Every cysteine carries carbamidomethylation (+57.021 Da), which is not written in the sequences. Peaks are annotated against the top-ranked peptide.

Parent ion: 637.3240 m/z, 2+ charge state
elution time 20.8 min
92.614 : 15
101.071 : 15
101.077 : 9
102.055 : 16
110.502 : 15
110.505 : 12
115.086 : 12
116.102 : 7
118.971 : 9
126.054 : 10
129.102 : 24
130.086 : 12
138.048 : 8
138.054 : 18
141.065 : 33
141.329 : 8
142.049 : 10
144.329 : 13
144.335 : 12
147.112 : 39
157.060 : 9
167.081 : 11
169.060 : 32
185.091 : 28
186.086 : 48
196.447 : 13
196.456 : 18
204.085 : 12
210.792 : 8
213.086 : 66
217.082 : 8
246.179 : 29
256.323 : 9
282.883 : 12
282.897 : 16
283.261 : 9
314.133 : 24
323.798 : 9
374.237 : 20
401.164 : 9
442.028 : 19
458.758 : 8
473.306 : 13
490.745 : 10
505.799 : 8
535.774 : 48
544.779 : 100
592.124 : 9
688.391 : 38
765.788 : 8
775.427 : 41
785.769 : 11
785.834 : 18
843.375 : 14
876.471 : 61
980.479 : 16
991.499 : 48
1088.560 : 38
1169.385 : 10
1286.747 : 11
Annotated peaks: 147.112 y_1 +K, 246.179 y_2 +V, 374.237 y_3 +Q, 473.306 y_4 +V, 688.391 y_6 +SQ, 775.427 y_7 +S, 876.471 y_8 +T, 991.499 y_9 +D, 1088.560 y_10 +P, 544.779 y_10++, 186.086 b_2 +AN, 129.102 y_1-H2O, 130.086 y_1-NH3, 535.774 y_10-H2O++, 169.060 b_2-NH3, 185.091 internal-PD-CO, 213.086 internal-PD, 217.082 internal-DT, 314.133 internal-PDT, 401.164 internal-PDTS, 101.071 immonium Q
Best hit: ANPDTSSQVQVK
Match confidence: 0.99
Chemical formula: C52H88N16O21
Calculated monoisotopic mass: 1272.6310 Da
Mass error: +1.9 ppm
Share of listed intensity explained: 61%
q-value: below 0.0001
Protein's organism: Sparus aurata
Stretches of unproven order: A1-N2, S7-Q8

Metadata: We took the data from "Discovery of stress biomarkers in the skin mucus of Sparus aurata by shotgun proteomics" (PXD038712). In terms of species, the sample is from Sparus aurata. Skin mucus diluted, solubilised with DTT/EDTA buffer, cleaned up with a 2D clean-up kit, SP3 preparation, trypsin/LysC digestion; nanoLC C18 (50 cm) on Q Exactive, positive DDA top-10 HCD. Recorded for this sample: material: skin mucus; treatment: hypoxia. Digested with trypsin. For these measurements the instrument was Q Exactive.